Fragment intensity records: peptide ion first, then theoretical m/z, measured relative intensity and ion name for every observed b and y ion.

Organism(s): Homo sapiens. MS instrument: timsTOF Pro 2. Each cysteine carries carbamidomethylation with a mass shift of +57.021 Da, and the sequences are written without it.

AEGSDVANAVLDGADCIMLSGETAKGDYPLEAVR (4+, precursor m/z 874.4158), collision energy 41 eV
pic 342.706 intensité 31 <y6++>
pic 345.140 intensité 20 <b4>
pic 345.224 intensité 19 <y3>
pic 424.237 intensité 38 <y7++>
pic 460.167 intensité 25 <b5>
pic 474.267 intensité 10 <y4>
pic 510.261 intensité 26 <y9++>
pic 559.236 intensité 34 <b6>
pic 574.309 intensité 23 <y10++>
pic 587.351 intensité 22 <y5>
pic 609.828 intensité 20 <y11++>
pic 630.273 intensité 36 <b7>
pic 660.351 intensité 18 <y12++>
pic 684.404 intensité 57 <y6>
pic 724.873 intensité 21 <y13++>
pic 744.316 intensité 44 <b8>
pic 753.383 intensité 51 <y14++>
pic 796.899 intensité 64 <y15++>
pic 815.353 intensité 73 <b9>
pic 847.467 intensité 22 <y7>
pic 853.441 intensité 70 <y16++>
pic 914.421 intensité 66 <b10>
pic 918.962 intensité 100 <y17++>
pic 962.494 intensité 21 <y8>
pic 975.504 intensité 35 <y18++>
pic 1019.516 intensité 28 <y9>
pic 1027.505 intensité 17 <b11>
pic 1055.519 intensité 35 <y19++>
pic 1113.032 intensité 40 <y20++>
pic 1142.532 intensité 16 <b12>
pic 1147.611 intensité 18 <y10>
pic 1148.551 intensité 15 <y21++>
pic 1177.062 intensité 35 <y22++>
pic 1199.554 intensité 21 <b13>
pic 1218.648 intensité 17 <y11>
pic 1234.575 intensité 24 <y23++>
pic 1270.591 intensité 25 <b14>
pic 1291.117 intensité 26 <y24++>
pic 1319.695 intensité 13 <y12>
pic 1385.618 intensité 5 <b15>
pic 1448.738 intensité 10 <y13>
pic 1454.652 intensité 21 <b29++>
pic 1505.759 intensité 12 <y14>
pic 1545.649 intensité 9 <b16>

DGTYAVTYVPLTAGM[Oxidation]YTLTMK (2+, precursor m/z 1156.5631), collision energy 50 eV
pic 508.204 intensité 100 <b5>
pic 593.333 intensité 76 <y5>
pic 607.272 intensité 92 <b6>
pic 708.320 intensité 50 <b7>
pic 871.383 intensité 50 <b8>
pic 903.431 intensité 21 <y7>
pic 970.452 intensité 68 <b9>
pic 1031.490 intensité 49 <y9>
pic 1132.538 intensité 61 <y10>
pic 1342.675 intensité 52 <y12>

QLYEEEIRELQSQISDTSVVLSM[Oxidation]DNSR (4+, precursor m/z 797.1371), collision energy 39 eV
pic 262.151 intensité 38 <y2>
pic 363.148 intensité 94 <y6++>
pic 376.194 intensité 55 <y3>
pic 405.213 intensité 28 <b3>
pic 419.690 intensité 34 <y7++>
pic 469.224 intensité 45 <y8++>
pic 491.221 intensité 52 <y4>
pic 534.256 intensité 54 <b4>
pic 638.256 intensité 50 <y5>
pic 663.298 intensité 22 <b5>
pic 716.359 intensité 35 <b11++>
pic 725.288 intensité 100 <y6>
pic 759.875 intensité 40 <b12++>
pic 770.370 intensité 29 <y14++>
pic 823.905 intensité 36 <b13++>
pic 838.372 intensité 55 <y7>
pic 880.447 intensité 32 <b14++>
pic 905.425 intensité 29 <b7>
pic 937.441 intensité 81 <y8>
pic 1032.000 intensité 8 <b17++>
pic 1036.509 intensité 34 <y9>
pic 1061.526 intensité 17 <b8>
pic 1123.541 intensité 21 <y10>
pic 1125.050 intensité 11 <b19++>
pic 1197.600 intensité 15 <y21++>
pic 1405.674 intensité 12 <b24++>
pic 1426.648 intensité 21 <y13>

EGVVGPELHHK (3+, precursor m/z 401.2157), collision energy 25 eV
pic 284.172 intensité 79 <y2>
pic 380.709 intensité 94 <y6++>
pic 409.219 intensité 46 <y7++>
pic 421.231 intensité 76 <y3>
pic 458.754 intensité 100 <y8++>
pic 459.738 intensité 7 <b9++>
pic 508.288 intensité 80 <y9++>
pic 534.315 intensité 55 <y4>
pic 539.282 intensité 41 <b6>
pic 663.357 intensité 75 <y5>
pic 760.410 intensité 45 <y6>
pic 817.432 intensité 65 <y7>
pic 916.500 intensité 21 <y8>

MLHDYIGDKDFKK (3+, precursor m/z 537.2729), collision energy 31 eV
pic 245.132 intensité 41 <b2>
pic 275.208 intensité 27 <y2>
pic 382.191 intensité 15 <b3>
pic 419.227 intensité 34 <y7++>
pic 422.276 intensité 21 <y3>
pic 473.210 intensité 43 <b8++>
pic 475.769 intensité 11 <y8++>
pic 497.218 intensité 76 <b4>
pic 537.258 intensité 11 <b9++>
pic 537.303 intensité 11 <y4>
pic 594.771 intensité 23 <b10++>
pic 614.814 intensité 27 <y10++>
pic 660.281 intensité 29 <b5>
pic 665.398 intensité 53 <y5>
pic 683.344 intensité 100 <y11++>
pic 732.353 intensité 31 <b12++>
pic 739.886 intensité 33 <y12++>
pic 773.365 intensité 9 <b6>
pic 780.425 intensité 20 <y6>
pic 830.387 intensité 14 <b7>
pic 837.446 intensité 44 <y7>
pic 945.413 intensité 19 <b8>
pic 950.531 intensité 16 <y8>
pic 1073.508 intensité 6 <b9>
pic 1113.594 intensité 12 <y9>
pic 1188.535 intensité 13 <b10>
pic 1335.604 intensité 8 <b11>